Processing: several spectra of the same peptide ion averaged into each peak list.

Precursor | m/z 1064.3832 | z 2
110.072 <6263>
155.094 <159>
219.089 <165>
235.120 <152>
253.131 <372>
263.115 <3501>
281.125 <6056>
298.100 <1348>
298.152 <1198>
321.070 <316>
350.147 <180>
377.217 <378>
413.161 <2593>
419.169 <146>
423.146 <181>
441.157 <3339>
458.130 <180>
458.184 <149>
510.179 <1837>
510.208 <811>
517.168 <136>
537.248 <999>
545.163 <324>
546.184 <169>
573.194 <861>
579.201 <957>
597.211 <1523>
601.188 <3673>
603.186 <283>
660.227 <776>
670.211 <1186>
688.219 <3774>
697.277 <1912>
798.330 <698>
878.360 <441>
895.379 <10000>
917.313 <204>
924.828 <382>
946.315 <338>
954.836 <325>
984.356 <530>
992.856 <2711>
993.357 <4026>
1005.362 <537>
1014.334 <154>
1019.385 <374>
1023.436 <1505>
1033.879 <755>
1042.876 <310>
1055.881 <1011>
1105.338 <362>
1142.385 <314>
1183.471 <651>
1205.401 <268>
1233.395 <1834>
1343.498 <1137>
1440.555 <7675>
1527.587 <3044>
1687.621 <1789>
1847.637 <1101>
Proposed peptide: [+42.0106]-THC[+57.0215]C[+57.0215]SPC[+57.0215]C[+57.0215]QPTC[+57.0215]C[+57.0215]RTT, 0.99
Molecular formula: C78H126N28O30S6
Assignments:
110.072	immonium H
253.131	a(2)
263.115	b(2)-H2O
281.125	b(2)
298.100	internal HC[+57.0215]
321.070	internal C[+57.0215]C[+57.0215]
377.217	y(3)
413.161	a(3)
423.146	b(3)-H2O
441.157	b(3)
458.130	internal HC[+57.0215]C[+57.0215]
537.248	y(4)
545.163	internal HC[+57.0215]C[+57.0215]S
546.184	internal PC[+57.0215]C[+57.0215]Q
573.194	a(4)
601.188	b(4)
660.227	a(5)
670.211	b(5)-H2O
688.219	b(5)
697.277	y(5)
798.330	y(6)
878.360	y(7)-NH3
895.379	y(7)
992.856	y(15)(2+)
993.357	y(15)(2+) isotope
1023.436	y(8)
1055.881	prec-NH3(2+)
1105.338	b(8)
1183.471	y(9)
1205.401	a(9)
1233.395	b(9)
1343.498	y(10)
1440.555	y(11)
1527.587	y(12)
1687.621	y(13)
1847.637	y(14)

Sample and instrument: The sample derives from Homo sapiens. Fragmentation = HCD.